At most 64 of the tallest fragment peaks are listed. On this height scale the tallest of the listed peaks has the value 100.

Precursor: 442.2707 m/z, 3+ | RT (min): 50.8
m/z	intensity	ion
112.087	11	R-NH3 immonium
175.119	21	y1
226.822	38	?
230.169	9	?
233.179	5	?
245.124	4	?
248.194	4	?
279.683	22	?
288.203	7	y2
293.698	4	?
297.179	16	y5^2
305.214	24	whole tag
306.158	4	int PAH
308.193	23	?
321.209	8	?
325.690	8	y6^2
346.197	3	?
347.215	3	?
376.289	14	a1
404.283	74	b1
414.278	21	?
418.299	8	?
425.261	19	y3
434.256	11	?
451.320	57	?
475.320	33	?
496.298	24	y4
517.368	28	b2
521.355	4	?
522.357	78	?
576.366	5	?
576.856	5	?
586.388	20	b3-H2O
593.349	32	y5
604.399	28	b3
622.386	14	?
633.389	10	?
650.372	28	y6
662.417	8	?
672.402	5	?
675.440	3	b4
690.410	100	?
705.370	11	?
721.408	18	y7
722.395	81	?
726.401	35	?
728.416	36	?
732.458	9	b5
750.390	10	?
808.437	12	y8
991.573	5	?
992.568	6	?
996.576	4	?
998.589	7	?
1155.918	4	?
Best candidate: [+304.2071]-VLSAGPAHLR
Certainty: 0.99
Protein match: Uncharacterized RNA methyltransferase Bd2056 (Bd2056, Q6MLF5) | Order not shown by the fragments: none

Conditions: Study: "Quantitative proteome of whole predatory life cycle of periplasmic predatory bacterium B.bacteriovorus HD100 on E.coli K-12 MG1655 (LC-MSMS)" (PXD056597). Sample source (organism): Bdellovibrio bacteriovorus HD100. Sample conditions: strain: HD100 and K-12 MG1655; material: cell pellet; genotype: wild type; medium: Ca/HEPES buffer. The digestion used trypsin. Mass spectrometer: Orbitrap Fusion Lumos.